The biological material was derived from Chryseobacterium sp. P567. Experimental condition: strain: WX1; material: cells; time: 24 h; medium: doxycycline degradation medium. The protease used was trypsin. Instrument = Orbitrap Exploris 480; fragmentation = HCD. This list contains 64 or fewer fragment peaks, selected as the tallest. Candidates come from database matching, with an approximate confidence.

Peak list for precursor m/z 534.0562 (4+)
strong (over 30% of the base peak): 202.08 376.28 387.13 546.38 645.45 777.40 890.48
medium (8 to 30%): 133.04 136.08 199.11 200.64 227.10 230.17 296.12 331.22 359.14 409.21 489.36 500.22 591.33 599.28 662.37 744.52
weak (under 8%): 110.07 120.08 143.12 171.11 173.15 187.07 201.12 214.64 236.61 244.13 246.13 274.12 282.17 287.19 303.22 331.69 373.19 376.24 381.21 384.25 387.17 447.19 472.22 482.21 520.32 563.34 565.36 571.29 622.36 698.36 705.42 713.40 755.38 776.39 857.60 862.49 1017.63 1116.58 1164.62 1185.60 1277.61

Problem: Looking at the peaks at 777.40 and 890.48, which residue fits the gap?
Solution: The gap is 113.08, which matches leucine or isoleucine (L/I), residue mass 113.08.

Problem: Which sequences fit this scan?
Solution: (tmt)-TPYADIPEC(cam)IVVGIK(tmt) (confident)

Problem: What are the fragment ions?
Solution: 376.28 is y(1); 489.36 is y(2); 546.38 is y(3); 645.45 is y(4); 744.52 is y(5); 857.60 is y(6); 1017.63 is y(7); 622.36 is y(9)^2; 331.22 is b(1); 591.33 is b(3); 662.37 is b(4); 777.40 is b(5); 890.48 is b(6); 1116.58 is b(8); 303.22 is a(1); 563.34 is a(3); 862.49 is a(6); 143.12 is int(GI-28); 171.11 is int(GI); 187.07 is int(AD); 199.11 is int(PE-28); 227.10 is int(PE); 246.13 is int(C(cam)I-28); 274.12 is int(C(cam)I); 373.19 is int(C(cam)IV); 387.13 is int(PEC(cam)); 447.19 is int(PYAD); 500.22 is int(IPEC(cam)); 599.28 is int(PEC(cam)IV); 698.36 is int(PEC(cam)IVV); 133.04 is imm(C(cam)); 136.08 is imm(Y); 230.17 is whole tag

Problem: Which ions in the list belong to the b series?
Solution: b1, b3, b4, b5, b6 and b8.